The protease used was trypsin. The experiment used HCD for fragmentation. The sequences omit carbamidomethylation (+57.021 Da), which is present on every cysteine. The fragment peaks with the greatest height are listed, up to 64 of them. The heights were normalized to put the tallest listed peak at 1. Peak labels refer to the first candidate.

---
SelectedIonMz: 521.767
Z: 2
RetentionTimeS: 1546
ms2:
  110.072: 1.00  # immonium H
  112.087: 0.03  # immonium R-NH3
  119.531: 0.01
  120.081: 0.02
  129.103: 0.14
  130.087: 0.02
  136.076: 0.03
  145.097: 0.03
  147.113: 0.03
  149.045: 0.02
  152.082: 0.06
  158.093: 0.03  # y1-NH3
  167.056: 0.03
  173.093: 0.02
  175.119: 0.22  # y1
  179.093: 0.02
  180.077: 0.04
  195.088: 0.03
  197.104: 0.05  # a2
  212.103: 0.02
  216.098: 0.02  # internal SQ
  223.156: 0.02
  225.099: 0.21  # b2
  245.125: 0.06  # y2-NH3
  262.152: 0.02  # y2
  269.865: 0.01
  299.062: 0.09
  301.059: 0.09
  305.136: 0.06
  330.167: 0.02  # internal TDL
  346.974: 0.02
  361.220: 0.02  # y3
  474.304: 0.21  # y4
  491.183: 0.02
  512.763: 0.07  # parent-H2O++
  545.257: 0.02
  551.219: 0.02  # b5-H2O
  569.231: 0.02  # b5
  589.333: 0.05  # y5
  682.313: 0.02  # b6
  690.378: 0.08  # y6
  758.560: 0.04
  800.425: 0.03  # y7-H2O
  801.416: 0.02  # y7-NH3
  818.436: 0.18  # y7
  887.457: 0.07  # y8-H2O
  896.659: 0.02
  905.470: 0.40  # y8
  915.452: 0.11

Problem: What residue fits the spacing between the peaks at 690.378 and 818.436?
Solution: Taking the difference yields 128.058, in agreement with glutamine (Q), residue mass 128.059.

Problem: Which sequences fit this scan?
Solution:
1) HSQTDLVSR (prob. 0.99)